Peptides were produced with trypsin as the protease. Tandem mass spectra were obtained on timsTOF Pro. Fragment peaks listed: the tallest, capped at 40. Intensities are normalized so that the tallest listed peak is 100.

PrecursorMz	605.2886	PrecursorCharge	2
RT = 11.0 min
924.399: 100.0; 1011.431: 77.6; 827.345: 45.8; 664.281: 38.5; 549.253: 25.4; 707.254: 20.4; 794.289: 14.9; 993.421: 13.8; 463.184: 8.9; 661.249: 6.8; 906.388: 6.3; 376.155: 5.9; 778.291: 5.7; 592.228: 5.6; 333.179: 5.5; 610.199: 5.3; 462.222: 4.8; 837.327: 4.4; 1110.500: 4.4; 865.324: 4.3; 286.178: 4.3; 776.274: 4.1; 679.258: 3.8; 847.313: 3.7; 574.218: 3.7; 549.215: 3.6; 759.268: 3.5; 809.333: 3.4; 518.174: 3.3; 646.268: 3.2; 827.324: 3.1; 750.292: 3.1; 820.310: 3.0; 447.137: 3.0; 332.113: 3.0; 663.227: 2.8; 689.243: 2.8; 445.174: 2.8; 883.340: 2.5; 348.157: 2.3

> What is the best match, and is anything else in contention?
  VVSPYDSEDAK [0.99]

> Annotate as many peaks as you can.
286.18: b3, 332.11: int. DSE, 333.18: y3, 348.16: int. SPY, 376.16: int. PYD, 447.14: int. DSED, 462.22: y4, 463.18: int. SPYD, 549.25: y5, 592.23: int. PYDSE, 646.27: y6-H2O, 664.28: y6, 707.25: int. PYDSED, 809.33: y7-H2O, 827.35: y7, 906.39: y8-H2O, 924.40: y8, 993.42: y9-H2O, 1011.43: y9, 1110.50: y10

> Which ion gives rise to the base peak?
The peak at m/z 924.399 comes from y8, that is, the last 8 residues (PYDSEDAK), charge 1+.

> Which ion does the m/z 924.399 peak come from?
Assignment for m/z 924.399: y8, i.e. the last 8 residues (PYDSEDAK), charge 1+.

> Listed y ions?
y3, y4, y5, y6, y7, y8, y9 and y10.